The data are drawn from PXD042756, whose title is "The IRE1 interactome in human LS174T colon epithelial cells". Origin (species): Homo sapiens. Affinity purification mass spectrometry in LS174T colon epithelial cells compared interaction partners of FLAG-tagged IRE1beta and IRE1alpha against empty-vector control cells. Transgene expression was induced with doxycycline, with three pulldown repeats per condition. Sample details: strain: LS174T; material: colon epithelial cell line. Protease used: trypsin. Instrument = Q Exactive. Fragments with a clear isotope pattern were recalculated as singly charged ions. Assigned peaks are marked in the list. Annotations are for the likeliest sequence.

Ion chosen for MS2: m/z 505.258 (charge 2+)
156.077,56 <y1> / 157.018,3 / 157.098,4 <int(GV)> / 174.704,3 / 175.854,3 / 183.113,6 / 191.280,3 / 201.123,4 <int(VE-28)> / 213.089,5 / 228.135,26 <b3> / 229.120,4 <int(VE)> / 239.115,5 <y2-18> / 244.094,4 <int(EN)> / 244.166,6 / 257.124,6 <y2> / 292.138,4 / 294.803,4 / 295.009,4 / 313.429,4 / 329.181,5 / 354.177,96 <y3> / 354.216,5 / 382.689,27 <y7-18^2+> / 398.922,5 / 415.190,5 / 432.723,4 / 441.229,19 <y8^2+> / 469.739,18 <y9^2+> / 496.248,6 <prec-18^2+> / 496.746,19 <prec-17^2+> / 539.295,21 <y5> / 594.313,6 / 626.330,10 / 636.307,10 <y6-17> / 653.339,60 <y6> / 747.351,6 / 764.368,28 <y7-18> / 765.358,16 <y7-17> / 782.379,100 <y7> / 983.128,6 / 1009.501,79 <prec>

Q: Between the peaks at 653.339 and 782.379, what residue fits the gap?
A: A gap of 129.040 fits glutamate (E), residue mass 129.043.

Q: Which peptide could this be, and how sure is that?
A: AGVENGKPTH
Conf.: 99%

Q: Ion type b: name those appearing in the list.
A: b3.

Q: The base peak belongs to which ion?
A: m/z 782.379 is assigned as y7, that is, the last 7 residues (ENGKPTH), charge 1+.